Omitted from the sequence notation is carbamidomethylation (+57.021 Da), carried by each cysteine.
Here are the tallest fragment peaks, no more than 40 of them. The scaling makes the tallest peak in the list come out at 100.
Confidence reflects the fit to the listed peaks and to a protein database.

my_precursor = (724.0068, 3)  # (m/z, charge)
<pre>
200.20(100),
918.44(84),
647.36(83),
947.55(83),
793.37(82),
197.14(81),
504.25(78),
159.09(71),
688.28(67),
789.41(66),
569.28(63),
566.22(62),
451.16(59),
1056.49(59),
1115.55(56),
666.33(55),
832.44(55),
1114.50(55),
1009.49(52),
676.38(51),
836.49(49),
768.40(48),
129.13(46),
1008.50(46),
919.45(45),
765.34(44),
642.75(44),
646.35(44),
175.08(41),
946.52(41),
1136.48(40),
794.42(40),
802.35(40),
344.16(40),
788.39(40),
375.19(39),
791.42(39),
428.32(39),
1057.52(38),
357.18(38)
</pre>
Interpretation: NLFTGSEPTSQSQNLDFER (probable)
Monoisotopic mass: 2168.9974 Da; Mass error: +0.5 ppm; Matched intensity: 25%; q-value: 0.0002; Taxon: Trichodesmium erythraeum; Measured neutral mass: 2168.999 Da
Interpreted peaks:
m/z 200.20: a2
m/z 793.37: y6
m/z 566.22: y4
m/z 451.16: y3
m/z 1008.50: y8
m/z 175.08: y1
m/z 1136.48: y9
m/z 794.42: y6 M+1
m/z 375.19: b3
m/z 357.18: b3-18

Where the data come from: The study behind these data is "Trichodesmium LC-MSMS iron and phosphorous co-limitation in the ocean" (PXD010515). Biological source: Trichodesmium erythraeum IMS101. Sample details: strain: IMS101. Protein cleavage by trypsin. Measurements were performed with Orbitrap Fusion as the instrument. The fragment scans are low resolution (about ±0.5 m/z).